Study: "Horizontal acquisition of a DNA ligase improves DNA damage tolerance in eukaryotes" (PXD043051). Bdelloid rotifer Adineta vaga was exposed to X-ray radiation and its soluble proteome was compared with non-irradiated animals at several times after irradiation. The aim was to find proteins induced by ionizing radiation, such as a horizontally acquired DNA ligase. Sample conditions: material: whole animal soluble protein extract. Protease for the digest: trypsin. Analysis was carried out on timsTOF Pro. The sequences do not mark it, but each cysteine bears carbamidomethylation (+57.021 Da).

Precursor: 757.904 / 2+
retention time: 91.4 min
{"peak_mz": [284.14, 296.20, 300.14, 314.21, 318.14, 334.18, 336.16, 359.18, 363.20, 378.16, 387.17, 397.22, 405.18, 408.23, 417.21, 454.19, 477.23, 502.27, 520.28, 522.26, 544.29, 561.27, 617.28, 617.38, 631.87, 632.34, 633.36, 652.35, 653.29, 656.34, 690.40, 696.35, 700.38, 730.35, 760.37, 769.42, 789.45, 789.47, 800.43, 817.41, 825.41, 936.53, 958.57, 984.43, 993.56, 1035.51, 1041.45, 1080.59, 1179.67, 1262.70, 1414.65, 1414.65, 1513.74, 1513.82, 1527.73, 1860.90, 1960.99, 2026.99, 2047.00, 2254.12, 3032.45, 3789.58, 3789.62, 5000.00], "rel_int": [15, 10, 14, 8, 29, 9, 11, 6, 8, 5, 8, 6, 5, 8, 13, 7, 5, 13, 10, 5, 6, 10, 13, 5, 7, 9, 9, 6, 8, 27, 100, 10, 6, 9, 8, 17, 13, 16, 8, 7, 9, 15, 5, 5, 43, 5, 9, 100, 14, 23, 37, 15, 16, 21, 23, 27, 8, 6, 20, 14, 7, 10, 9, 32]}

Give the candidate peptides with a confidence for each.
FSTVSGFVPWLFK
Certainty: 99%

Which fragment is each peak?
- 284.14: internal-PW
- 318.14: b(3)-H2O
- 336.16: b(3)
- 417.21: b(4)-H2O
- 522.26: b(5)
- 544.29: internal-PWLF
- 561.27: b(6)-H2O
- 632.34: y(11)-NH3²⁺
- 690.40: y(5)
- 789.47: y(6)
- 825.41: b(8)
- 936.53: y(7)
- 993.56: y(8)
- 1080.59: y(9)
- 1179.67: y(10)
- 1262.70: y(11)-H2O
Probably mixed in: ILSVGYILPYLSHYCEAFK, charge 3, m/z 758.40; its peaks: b(3) 314.21, b(6) 633.36, y(8) 1041.45, y(11) 1414.65, y(12) 1527.73, y(15) 1860.90, y(17) 2047.00